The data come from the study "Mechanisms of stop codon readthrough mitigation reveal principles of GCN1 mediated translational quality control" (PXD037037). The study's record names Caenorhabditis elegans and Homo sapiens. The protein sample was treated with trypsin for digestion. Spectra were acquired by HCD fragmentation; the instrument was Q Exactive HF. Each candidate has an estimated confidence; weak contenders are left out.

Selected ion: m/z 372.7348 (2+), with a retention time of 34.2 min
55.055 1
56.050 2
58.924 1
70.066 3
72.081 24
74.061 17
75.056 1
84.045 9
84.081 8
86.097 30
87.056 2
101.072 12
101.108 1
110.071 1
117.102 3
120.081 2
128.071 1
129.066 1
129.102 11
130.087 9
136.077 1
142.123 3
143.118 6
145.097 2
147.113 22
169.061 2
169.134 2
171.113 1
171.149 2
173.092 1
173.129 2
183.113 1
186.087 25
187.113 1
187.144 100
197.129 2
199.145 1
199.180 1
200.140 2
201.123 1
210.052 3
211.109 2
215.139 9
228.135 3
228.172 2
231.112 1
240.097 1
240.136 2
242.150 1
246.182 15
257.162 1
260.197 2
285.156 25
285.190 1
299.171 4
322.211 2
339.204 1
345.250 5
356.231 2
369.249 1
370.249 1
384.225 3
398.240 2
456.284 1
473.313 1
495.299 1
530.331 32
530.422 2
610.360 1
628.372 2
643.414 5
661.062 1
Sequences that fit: {"TLGQVVK": 0.99}
Mods: none | Elemental formula: C33H61N9O10 | Calculated monoisotopic mass: 743.4541 Da | Mass error: +1.2 ppm | Explained intensity: 86% | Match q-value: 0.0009 | From protein: long-chain-fatty-acid--CoA ligase (acs-4, Q20121) | Position in protein: 15-21 | Protein's organism: Caenorhabditis elegans
Annotated peaks: 187.144 [a_2] | 530.331 [y_5] | 86.097 [imm. L/I] | 186.087 [internal GQ] | 285.156 [internal GQV] | 72.081 [imm. V] | 147.113 [y_1] | 74.061 [a_1] | 246.182 [y_2] | 101.072 [imm. Q] | 129.102 [y_1-H2O] | 130.087 [y_1-NH3] | 215.139 [b_2] | 84.045 [imm. Q-NH3] | 84.081 [imm. K-NH3] | 143.118 [internal LG-CO] | 345.250 [y_3] | 643.414 [y_6] | 299.171 [internal LGQ] | 384.225 [internal GQVV] | 228.135 [internal QV] | 171.149 [internal VV-CO] | 398.240 [internal LGQV] | 200.140 [internal QV-CO] | 322.211 [y_6++] | 228.172 [y_2-H2O] | 197.129 [b_2-H2O] | 171.113 [internal LG] | 101.108 [imm. K] | 473.313 [y_4] | 199.145 [internal VV] | 456.284 [y_4-NH3]